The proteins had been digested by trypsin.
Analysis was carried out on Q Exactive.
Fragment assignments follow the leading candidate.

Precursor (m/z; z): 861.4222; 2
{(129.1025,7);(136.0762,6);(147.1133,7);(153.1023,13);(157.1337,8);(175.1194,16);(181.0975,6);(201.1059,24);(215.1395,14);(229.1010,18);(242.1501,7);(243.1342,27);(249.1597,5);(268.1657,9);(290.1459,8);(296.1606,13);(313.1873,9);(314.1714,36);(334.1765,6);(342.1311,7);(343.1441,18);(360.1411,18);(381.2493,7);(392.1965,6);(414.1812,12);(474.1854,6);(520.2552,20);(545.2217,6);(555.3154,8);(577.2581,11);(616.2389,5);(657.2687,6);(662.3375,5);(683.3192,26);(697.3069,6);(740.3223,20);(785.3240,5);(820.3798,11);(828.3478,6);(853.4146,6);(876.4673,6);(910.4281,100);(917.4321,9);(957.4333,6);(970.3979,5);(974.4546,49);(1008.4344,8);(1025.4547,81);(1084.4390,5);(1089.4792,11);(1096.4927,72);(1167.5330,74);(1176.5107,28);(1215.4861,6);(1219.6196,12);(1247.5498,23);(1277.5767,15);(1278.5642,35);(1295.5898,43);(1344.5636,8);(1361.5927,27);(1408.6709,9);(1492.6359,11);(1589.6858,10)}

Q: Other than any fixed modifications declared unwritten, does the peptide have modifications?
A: Yes, modified as follows: deamidation on N8.

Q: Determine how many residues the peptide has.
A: The peptide is 16 residues long.

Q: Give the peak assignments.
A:
y1 +R 175.1194
y2 +D 290.1459
y5 +SAE 577.2581
y6 +Y 740.3223
y7 +I 853.4146
y8 +G 910.4281
y9 +N(+0.98) 1025.4547
y10 +A 1096.4927
y11 +A 1167.5330
y12 +Q 1295.5898
y13 +I 1408.6709
b2 +EL 243.1342
b3 +A 314.1714
b5 +IQ 555.3154
y9-NH3 1008.4344
y12-H2O 1277.5767
y12-NH3 1278.5642
b3-H2O 296.1606
a2 215.1395
int. IQ 242.1501
int. AIQ 313.1873
int. GIY 334.1765
imm(Y) 136.0762

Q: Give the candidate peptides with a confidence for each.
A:
1) ELAIQAAN(+0.98)GIYSAEDR (0.99)

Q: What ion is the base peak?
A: m/z 910.4281: y8, the last 8 residues (GIYSAEDR), charge 1+.